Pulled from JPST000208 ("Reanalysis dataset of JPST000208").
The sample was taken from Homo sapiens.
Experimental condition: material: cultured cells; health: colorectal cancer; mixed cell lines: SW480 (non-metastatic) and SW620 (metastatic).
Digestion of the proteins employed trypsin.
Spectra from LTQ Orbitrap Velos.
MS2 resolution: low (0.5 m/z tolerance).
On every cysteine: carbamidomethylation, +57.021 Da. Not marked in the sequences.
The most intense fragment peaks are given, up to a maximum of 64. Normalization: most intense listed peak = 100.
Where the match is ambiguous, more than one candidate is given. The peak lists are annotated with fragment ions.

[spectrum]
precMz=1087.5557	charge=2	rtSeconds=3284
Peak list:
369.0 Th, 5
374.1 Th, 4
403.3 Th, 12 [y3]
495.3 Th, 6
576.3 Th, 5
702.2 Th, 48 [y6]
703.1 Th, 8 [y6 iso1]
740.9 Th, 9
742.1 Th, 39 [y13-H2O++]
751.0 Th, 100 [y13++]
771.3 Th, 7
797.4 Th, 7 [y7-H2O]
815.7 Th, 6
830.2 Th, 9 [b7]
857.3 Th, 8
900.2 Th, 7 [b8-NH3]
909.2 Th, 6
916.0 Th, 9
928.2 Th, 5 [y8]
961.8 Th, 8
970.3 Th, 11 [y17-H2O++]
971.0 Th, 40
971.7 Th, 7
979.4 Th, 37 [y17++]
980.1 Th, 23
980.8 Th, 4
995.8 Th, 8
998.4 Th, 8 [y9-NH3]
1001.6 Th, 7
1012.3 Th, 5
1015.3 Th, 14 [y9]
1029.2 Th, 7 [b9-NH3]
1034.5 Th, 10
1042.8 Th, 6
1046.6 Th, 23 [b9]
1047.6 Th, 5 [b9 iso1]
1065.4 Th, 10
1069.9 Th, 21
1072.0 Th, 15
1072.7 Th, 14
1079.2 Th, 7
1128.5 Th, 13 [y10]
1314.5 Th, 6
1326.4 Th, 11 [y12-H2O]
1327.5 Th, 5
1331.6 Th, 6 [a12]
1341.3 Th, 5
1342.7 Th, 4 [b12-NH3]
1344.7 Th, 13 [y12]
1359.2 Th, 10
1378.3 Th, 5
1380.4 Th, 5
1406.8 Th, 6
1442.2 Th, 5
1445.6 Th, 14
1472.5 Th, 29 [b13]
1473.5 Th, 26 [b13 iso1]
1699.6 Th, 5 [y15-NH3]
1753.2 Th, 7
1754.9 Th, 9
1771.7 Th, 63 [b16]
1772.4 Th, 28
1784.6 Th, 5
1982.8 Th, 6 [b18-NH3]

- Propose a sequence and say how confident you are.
  SEQLTDRSEISLLPSDIDR
Posterior probability: 99%
Could also be: n/a

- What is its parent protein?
  Glycerol-3-phosphate dehydrogenase, mitochondrial (GPD2, P43304), residues 609 to 627.